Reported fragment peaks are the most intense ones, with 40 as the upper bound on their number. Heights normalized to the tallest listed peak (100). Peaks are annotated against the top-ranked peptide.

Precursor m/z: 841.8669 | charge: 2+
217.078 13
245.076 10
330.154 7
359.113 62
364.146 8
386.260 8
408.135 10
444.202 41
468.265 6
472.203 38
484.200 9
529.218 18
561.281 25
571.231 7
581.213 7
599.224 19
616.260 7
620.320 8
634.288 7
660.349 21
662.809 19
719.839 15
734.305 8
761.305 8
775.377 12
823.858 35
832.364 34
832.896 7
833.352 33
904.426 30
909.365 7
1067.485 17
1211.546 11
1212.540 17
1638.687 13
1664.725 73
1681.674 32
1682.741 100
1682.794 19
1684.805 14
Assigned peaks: 561.281 (y5), 660.349 (y6), 775.377 (y7), 904.426 (y8), 1067.485 (y9), 1211.546 (y11), 662.809 (y12^2), 719.839 (y13^2), 245.076 (b2), 359.113 (b3), 472.203 (b4), 529.218 (b5), 616.260 (b6), 444.202 (y8-NH3^2), 599.224 (b6-NH3), 761.305 (b7-H2O), 217.078 (a2), 833.352 (p-NH3^2), 1682.741 (p), 408.135 (int YED)
Proposed sequence: DENLGSYEDVDEAVK, near certain
Modified residues: none | Elemental formula: C70H107N17O31 | Mass error: -7.5 ppm | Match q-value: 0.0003 | Observed mass: 1681.719 Da | Peptide ends: one end was not made by the enzyme

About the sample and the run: Cleavage enzyme: trypsin.